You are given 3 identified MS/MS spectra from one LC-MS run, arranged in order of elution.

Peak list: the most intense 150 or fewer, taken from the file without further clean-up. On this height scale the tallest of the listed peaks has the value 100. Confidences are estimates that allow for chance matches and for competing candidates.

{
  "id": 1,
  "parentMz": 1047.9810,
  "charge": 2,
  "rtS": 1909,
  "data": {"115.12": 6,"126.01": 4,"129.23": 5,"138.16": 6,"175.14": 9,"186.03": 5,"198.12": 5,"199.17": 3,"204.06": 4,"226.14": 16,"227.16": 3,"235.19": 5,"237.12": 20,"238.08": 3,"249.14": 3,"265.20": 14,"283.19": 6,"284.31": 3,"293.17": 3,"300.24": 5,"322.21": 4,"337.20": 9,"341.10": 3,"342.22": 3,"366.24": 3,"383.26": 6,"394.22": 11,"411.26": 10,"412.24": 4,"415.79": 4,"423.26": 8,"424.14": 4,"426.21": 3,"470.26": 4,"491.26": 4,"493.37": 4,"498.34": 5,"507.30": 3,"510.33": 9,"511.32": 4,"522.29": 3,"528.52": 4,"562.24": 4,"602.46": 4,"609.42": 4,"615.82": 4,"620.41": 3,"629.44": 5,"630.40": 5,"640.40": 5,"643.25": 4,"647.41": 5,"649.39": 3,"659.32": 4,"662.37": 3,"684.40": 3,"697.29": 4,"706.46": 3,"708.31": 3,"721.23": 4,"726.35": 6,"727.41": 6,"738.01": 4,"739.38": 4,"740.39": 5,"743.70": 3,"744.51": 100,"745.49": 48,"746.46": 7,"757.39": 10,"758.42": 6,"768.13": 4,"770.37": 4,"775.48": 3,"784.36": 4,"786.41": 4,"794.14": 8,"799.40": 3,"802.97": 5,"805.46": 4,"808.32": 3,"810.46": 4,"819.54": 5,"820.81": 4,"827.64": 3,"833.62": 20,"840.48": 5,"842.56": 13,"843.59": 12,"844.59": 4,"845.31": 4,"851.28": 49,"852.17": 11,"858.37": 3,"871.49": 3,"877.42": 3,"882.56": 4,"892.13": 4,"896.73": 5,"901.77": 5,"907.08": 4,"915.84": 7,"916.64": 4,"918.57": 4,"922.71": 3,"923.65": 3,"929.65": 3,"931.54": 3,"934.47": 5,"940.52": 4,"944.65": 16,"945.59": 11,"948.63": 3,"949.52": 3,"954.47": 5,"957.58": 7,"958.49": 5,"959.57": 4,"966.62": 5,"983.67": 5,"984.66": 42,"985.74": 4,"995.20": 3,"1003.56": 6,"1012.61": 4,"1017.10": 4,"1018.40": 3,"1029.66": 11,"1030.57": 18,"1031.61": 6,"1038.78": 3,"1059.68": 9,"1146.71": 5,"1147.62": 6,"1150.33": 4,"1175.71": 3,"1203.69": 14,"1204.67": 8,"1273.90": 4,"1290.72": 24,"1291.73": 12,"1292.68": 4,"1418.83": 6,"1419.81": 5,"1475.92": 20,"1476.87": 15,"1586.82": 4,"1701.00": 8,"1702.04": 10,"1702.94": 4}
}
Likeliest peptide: TYEPQGQSGSDTVPHSTFR via the M+1 peak
P(correct): 0.95
Other candidates: nothing close
Monoisotopic mass: 2092.9450 Da | Taxon: Toxoplasma gondii | Order not fixed by the main ion series: T1-Y2
Peak assignments: 175.14 y1 +R | 322.21 y2 +F | 423.26 y3 +T | 510.33 y4 +S | 647.41 y5 +H | 744.51 y6 +P | 843.59 y7 +V | 944.65 y8 +T | 1059.68 y9 +D | 1146.71 y10 +S | 1203.69 y11 +G | 1290.72 y12 +S | 1418.83 y13 +Q | 1475.92 y14 +G | 1701.00 y16 +PQ | 851.28 y16++ | 265.20 b2 +TY | 394.22 b3 +E | 491.26 b4 +P | 948.63 b9 | 493.37 y4-NH3 | 629.44 y5-H2O | 1586.82 y15-NH3 | 659.32 b6-NH3 | 786.41 b7-H2O | 931.54 b9-NH3 | 237.12 a2 | 366.24 a3 | 745.49 y6 iso1 | 844.59 y7 iso1 | 945.59 y8 iso1 | 1204.67 y11 iso1 | 1291.73 y12 iso1 | 1476.87 y14 iso1 | 1702.04 y16 iso1

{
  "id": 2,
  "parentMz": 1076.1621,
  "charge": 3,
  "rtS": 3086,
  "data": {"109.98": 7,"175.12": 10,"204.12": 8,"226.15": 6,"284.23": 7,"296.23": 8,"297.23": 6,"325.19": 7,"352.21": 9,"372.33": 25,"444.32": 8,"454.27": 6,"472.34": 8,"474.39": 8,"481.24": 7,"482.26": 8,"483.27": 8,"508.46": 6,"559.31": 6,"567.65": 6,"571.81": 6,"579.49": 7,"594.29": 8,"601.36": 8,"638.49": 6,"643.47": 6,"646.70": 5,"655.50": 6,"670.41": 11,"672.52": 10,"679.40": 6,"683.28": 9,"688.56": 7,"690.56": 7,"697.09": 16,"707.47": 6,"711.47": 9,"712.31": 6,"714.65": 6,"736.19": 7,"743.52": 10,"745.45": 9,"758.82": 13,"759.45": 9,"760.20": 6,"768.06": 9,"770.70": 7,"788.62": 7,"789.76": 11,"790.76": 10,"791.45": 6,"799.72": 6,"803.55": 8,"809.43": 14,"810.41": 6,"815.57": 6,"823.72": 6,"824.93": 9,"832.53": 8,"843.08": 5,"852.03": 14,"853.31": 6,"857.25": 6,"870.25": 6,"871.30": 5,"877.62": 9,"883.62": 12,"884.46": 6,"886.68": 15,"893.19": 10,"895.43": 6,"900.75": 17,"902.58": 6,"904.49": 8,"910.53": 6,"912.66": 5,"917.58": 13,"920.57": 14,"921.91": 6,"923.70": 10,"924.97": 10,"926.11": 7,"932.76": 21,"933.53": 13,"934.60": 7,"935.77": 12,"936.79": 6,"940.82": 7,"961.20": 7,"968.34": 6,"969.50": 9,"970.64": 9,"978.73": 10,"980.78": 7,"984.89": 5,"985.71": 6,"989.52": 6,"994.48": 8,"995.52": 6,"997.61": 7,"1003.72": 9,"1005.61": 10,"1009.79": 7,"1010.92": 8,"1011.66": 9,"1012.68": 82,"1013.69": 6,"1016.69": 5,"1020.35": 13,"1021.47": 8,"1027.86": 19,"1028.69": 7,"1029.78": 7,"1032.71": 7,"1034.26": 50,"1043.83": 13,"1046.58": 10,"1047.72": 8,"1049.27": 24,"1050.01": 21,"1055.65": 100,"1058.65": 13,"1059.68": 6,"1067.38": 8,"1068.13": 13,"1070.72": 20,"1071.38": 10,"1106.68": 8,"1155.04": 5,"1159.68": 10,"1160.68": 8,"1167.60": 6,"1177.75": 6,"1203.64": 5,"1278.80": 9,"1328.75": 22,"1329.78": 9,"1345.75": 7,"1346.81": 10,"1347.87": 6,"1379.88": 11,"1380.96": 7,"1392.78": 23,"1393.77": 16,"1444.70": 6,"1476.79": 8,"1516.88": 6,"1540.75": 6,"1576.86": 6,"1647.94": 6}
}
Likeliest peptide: RFQM[+15.9949]KPEVTGTTADADDGELEENAEGLER via the M+2 peak
P(correct): 0.90
Other candidates: nothing close
Monoisotopic mass: 3223.4575 Da | Taxon: Toxoplasma gondii | Order not fixed by the main ion series: R1-M4, P6-V8, T9-T12, A13-D17, G18-E19, L20-E21, E22-E25, G26-E28
Peak assignments: 175.12 y1 +R | 474.39 y4 +GLE | 917.58 y8 | 1159.68 y10 +LE | 1345.75 y12 +GE | 579.49 b4 | 707.47 b5 +K | 1032.71 b8 +PEV | 1392.78 b12 | 697.09 b12++ | 1328.75 y12-NH3 | 1046.58 y9 or y20++ | 1160.68 y10 iso1 | 1329.78 y12-NH3 iso1 | 1393.77 b12 iso1

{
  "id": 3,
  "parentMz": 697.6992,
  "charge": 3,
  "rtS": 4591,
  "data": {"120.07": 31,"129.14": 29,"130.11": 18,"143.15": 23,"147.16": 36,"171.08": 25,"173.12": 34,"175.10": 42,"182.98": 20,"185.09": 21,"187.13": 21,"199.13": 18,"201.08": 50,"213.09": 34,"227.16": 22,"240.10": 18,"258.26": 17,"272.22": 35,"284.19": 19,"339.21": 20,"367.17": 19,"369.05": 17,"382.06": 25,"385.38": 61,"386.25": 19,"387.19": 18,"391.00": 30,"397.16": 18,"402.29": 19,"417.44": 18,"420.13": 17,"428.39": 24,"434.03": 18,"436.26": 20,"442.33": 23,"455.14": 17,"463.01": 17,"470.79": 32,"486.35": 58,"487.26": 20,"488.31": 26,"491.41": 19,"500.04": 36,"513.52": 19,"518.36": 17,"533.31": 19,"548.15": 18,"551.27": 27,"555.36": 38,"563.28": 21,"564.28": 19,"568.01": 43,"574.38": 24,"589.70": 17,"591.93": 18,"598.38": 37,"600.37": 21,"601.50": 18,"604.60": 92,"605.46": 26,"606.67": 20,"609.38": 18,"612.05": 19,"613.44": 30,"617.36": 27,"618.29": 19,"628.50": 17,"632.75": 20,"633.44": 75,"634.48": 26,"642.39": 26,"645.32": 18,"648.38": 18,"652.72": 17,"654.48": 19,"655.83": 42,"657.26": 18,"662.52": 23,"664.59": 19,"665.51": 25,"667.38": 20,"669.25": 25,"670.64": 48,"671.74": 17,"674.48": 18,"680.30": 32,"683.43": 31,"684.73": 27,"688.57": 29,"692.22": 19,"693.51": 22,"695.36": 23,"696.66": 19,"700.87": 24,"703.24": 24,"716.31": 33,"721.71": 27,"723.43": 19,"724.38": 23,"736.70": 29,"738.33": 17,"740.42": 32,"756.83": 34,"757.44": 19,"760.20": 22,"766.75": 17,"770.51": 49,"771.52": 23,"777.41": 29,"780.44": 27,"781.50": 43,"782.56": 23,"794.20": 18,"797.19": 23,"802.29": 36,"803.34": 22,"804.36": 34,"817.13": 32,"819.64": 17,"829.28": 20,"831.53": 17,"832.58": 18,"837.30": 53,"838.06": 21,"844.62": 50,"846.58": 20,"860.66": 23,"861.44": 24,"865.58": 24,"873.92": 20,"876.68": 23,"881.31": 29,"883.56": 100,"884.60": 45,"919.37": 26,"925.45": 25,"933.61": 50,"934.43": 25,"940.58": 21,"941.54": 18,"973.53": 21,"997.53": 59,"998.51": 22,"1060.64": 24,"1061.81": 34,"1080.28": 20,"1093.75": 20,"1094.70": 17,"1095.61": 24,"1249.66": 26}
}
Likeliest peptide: AEAQKIELPLGC[+57.0215]M[+15.9949]FTPLR via the M+1 peak
P(correct): 0.99
Other candidates: nothing close
Monoisotopic mass: 2089.0700 Da | Taxon: Toxoplasma gondii | Order not fixed by the main ion series: A1-E2, Q4-E7, P9-L10, P16-L17
Peak assignments: 175.10 y1 +R | 385.38 y3 +PL | 486.35 y4 +T | 633.44 y5 +F | 780.44 y6 +M[+15.9949] | 391.00 y6++ | 940.58 y7 +C[+57.0215] | 470.79 y7++ | 997.53 y8 +G | 604.60 y10++ +PL | 201.08 b2 +AE | 272.22 b3 +A | 770.51 b7 | 883.56 b8 +L | 442.33 b8++ | 1093.75 b10 +PL | 655.83 b12++ +GC[+57.0215] | 865.58 b8-H2O | 173.12 a2 | 120.07 Imm-F | 386.25 y3 iso1 | 487.26 y4 iso1 | 634.48 y5 iso1 | 771.52 b7 iso1 | 884.60 b8 iso1 | 998.51 y8 iso1 | 1094.70 b10 iso1

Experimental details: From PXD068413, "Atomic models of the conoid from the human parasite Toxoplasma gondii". The sample was prepared from Toxoplasma gondii. The proteins had been digested by trypsin. Source instrument: Orbitrap Eclipse. The fragment scans are low resolution (about ±0.5 m/z).